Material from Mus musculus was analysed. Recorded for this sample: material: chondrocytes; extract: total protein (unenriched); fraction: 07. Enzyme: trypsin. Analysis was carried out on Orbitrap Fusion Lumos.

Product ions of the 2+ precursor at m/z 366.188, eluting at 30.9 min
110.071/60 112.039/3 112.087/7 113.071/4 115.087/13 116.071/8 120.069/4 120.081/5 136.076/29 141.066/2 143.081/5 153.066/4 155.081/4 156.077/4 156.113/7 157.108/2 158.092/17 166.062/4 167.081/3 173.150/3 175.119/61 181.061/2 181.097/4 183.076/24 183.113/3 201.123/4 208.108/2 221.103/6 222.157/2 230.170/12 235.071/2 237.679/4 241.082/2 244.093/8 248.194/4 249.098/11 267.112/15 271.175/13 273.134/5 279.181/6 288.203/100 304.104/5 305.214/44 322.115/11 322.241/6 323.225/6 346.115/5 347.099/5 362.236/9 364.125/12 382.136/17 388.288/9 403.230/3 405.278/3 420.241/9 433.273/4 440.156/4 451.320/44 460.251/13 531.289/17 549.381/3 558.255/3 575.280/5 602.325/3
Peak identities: {"112.087": "R-NH3 immonium", "157.108": "y1-H2O", "158.092": "y1-NH3", "175.119": "y1", "183.076": "b2-H2O", "244.093": "int AGD", "271.175": "y2-NH3", "288.203": "y2", "403.230": "y3", "460.251": "y4", "531.289": "y5", "602.325": "y6"}
Best hit: (ac)-SAAGDLR (prob. 0.99)
Mods: acetylation on the N-terminus | Molecular formula: C29H50N10O12 | Bonds covered: 6 of 6 | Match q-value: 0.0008 | Protein's organism: Mus musculus